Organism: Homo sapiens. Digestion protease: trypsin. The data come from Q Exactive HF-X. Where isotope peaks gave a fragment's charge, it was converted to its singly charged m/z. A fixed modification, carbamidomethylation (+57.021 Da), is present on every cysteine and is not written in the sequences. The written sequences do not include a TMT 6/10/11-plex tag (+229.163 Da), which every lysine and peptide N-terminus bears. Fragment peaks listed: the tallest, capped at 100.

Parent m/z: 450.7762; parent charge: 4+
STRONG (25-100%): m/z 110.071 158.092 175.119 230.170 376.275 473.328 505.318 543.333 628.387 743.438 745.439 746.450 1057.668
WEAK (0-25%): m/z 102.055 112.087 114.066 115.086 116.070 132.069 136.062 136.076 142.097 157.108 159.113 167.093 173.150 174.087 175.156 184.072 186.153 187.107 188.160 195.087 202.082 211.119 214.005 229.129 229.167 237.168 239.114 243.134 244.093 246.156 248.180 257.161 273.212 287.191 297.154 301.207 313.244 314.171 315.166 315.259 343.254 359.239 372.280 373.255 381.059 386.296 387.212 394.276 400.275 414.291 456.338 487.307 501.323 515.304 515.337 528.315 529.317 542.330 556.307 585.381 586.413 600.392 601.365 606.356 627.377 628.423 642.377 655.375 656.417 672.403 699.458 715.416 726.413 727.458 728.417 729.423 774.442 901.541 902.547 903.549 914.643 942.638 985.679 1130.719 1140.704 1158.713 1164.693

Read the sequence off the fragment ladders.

Charge 4+ and m/z 450.7762 put the neutral mass of the precursor at 1799.076 Da.

In the y series, reading runs from the C-terminus and begins at water plus a proton (19.018):
y1 376.275: +357.257 = K(+229.16)
y2 505.318: +129.043 = E
y3 642.377: +137.059 = H
The last y ion falls 1157.71 short of MH+, which corresponds to a stretch of undetermined residues

For the b series, read from the N-terminus and start from a proton (1.007):
b1 343.254: +342.247 = L/I with the terminal +229.16
b2 456.338: +113.084 = L/I
b3 585.381: +129.043 = E
b4 942.638: +357.257 = K(+229.16)
b5 1057.668: +115.030 = D
b6 1158.713: +101.045 = T
What remains between the final b ion and the whole peptide (MH+, less water)? 623.36 = a stretch of undetermined residues

The sequence assigned to this spectrum is LLEKDTHEK, and its computed mass is 1799.076 Da. Note that the steps do not separate L from I.

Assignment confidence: 0.99
Assigned peaks: {"imm E": 102.055, "imm H": 110.071, "tag ion": 230.170, "a1": 315.259, "b1": 343.254, "y1": 376.275, "b2": 456.338, "y2-H2O": 487.307, "y2": 505.318, "b3": 585.381, "LEK internal": 600.392, "y3": 642.377, "LEKD internal": 715.416, "y8^2": 729.423, "a4": 914.643, "b4": 942.638, "b5": 1057.668, "a6": 1130.719, "b6-H2O": 1140.704, "b6": 1158.713}